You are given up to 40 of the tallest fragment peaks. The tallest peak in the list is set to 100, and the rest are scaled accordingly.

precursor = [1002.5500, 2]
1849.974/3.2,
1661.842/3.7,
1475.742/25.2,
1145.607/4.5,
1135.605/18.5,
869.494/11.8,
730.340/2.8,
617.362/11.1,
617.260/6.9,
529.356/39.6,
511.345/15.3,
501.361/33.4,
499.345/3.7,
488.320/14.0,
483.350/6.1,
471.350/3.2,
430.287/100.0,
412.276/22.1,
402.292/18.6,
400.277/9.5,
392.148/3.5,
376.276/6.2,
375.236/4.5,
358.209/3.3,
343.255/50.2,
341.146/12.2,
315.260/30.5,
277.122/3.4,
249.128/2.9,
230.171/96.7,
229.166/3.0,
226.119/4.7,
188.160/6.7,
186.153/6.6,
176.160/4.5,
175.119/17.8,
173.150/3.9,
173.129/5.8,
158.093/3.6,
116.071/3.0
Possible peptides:
- [TMT6plex]-LSVPQDLM[Dioxidation]IEELSLR (0.90)
Theoretical neutral mass: 2003.0812 Da
Mass error: +2.1 ppm
Protein match: Myozenin-3 (Myoz3, Q8R4E4)
Organism: Mus musculus
Measured neutral mass: 2003.085 Da
Order not fixed by the main ion series: P4-D6, L7-M8, I9-E10, S13-L14
What each peak is: y1-NH3 158.093 | y1 175.119 | int(PQ) 226.119 | whole tag 230.171 | int(LM[Dioxidation]-CO) 249.128 | int(LM[Dioxidation]) 277.122 | a1 315.260 | int(PQD) 341.146 | b1 343.255 | y3-NH3 358.209 | y3 375.236 | int(DLM[Dioxidation]) 392.148 | a2 402.292 | b2-H2O 412.276 | b2 430.287 | y4 488.320 | a3 501.361 | b3-H2O 511.345 | b3 529.356 | int(PQDLM[Dioxidation]) 617.260 | y5 617.362 | int(PQDLM[Dioxidation]I) 730.340 | b6 869.494 | y9 1135.605 | b8 1145.607 | y12 1475.742 | y14 1661.842

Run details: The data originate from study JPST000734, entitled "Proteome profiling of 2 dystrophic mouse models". The specimen is from Mus musculus. Sample conditions: strain: C57BL/6 background; material: tibialis anterior muscle; health: mixed: healthy and Duchenne muscular dystrophy models; time: 80 weeks of age; multiplexed genotypes: wild type, mdx, mdx52 (3 mice each); fraction: IEF fraction 27. The protease here was trypsin. Setup: Q Exactive, HCD.